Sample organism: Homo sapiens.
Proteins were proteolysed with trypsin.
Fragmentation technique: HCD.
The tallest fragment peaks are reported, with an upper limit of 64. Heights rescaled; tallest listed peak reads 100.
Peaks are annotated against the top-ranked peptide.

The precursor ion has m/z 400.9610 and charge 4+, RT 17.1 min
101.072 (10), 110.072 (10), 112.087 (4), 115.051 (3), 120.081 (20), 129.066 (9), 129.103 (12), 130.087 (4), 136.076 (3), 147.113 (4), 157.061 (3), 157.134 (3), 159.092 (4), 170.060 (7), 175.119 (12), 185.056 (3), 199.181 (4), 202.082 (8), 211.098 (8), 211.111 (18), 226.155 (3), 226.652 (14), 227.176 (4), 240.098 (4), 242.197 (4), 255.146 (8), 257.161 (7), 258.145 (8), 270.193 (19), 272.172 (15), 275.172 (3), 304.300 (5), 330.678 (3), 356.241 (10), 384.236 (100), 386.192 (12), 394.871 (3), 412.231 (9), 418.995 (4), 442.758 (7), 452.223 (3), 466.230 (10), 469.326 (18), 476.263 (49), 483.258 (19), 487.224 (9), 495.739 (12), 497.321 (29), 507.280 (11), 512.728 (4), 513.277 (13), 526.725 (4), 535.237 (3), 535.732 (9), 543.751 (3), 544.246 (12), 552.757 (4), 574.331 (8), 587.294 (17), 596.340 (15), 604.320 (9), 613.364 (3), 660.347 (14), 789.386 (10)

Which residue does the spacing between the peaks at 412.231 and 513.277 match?
Measured gap 101.046 versus residue mass 101.048: a match to threonine (T).

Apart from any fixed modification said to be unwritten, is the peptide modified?
None.

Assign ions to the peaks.
147.113 is y1 +K, 275.172 is y2 +Q, 412.231 is y3 +H, 513.277 is y4 +T, 660.347 is y5 +F, 330.678 is y5^2, 789.386 is y6 +E, 452.223 is y7^2 +N, 495.739 is y8^2 +S, 552.757 is y9^2 +N, 270.193 is b2 +RL, 384.236 is b3 +N, 497.321 is b4 +L, 129.103 is y1-H2O, 130.087 is y1-NH3, 257.161 is y2-H2O, 258.145 is y2-NH3, 386.192 is y6-H2O^2, 487.224 is y8-NH3^2, 543.751 is y9-H2O^2, 544.246 is y9-NH3^2, 242.197 is a2, 356.241 is a3, 469.326 is a4, 202.082 is internal NS, 101.072 is Imm-Q, 110.072 is Imm-H, 112.087 is Imm-R-NH3, 120.081 is Imm-F

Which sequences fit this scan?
{"RLNLNSNEFTHQK": 0.99}

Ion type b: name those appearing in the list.
b2, b3 and b4.

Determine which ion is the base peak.
The peak at m/z 384.236 is assigned to b3, which represents the first 3 residues (RLN), charge 1+.